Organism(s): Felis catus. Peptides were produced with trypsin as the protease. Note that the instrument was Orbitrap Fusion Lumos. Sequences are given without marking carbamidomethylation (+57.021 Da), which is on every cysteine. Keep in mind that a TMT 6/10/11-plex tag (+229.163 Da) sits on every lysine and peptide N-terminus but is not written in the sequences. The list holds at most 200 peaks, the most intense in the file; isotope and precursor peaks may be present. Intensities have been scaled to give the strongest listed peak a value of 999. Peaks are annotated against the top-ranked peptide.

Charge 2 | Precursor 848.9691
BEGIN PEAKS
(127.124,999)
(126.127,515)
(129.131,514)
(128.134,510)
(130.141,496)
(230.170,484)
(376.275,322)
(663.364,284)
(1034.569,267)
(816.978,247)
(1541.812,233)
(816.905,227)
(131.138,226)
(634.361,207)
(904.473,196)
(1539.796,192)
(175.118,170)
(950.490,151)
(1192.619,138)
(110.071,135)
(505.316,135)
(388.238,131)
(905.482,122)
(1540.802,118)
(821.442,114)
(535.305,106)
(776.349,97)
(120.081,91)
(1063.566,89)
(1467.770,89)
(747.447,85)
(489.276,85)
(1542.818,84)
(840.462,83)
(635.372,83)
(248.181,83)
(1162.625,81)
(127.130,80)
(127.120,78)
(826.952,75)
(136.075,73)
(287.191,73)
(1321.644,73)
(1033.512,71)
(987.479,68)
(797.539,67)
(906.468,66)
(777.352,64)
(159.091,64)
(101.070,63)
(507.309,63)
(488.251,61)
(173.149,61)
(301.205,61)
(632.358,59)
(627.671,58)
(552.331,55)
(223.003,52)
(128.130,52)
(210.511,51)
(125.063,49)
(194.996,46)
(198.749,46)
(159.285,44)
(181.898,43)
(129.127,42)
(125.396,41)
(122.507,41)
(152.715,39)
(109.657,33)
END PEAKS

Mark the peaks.
y1 +K 376.275
y2 +E 505.316
y3 +E 634.361
y4 +I 747.447
y6 +WT 1034.569
y7 +Q 1162.625
b1 +G 287.191
b2 +T 388.238
b3 +F 535.305
b4 +Q 663.364
b6 +WT 950.490
b7 +I 1063.566
b8 +E 1192.619
a3 507.309
a4 635.372
Q immonium 101.070
F immonium 120.081
W immonium 159.091
whole tag 230.170
reporter ion 126.127
reporter ion 127.120
reporter ion 127.124
reporter ion 127.130
reporter ion 128.130
reporter ion 128.134
reporter ion 129.127
reporter ion 129.131
reporter ion 130.141
reporter ion 131.138

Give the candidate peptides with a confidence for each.
GTFQWTIEEK 99%

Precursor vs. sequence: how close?
Theoretical m/z = 848.9692, thus error = -0.1 ppm.